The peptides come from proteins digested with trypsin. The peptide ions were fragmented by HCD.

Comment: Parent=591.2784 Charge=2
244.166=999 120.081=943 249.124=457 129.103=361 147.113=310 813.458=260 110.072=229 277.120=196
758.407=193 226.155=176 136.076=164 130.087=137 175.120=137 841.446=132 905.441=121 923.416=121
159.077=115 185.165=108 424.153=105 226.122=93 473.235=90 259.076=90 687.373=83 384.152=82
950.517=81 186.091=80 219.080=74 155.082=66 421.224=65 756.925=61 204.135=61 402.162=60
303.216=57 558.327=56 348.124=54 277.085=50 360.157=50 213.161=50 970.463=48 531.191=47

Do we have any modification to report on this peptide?
Yes. The peptide carries the following: oxidation on M3.

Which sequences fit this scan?
FEM(+15.99)AENSIPK
How sure: 0.99

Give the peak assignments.
Imm-F at 120.081, y1-H2O at 129.103, y1-NH3 at 130.087, y1 at 147.113, int. M(+15.99)A at 219.080, y2-H2O at 226.155, y2 at 244.166, a2 at 249.124, int. EM(+15.99)-H2O at 259.076, int. EM(+15.99) at 277.085, b2 at 277.120, int. EM(+15.99)A at 348.124, b3-CH4SO at 360.157, int. AENS at 402.162, b3 at 424.153, y5 at 558.327, y6 at 687.373, y7 at 758.407, y8-CH4SO at 841.446, y8 at 905.441

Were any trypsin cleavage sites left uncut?
There are none.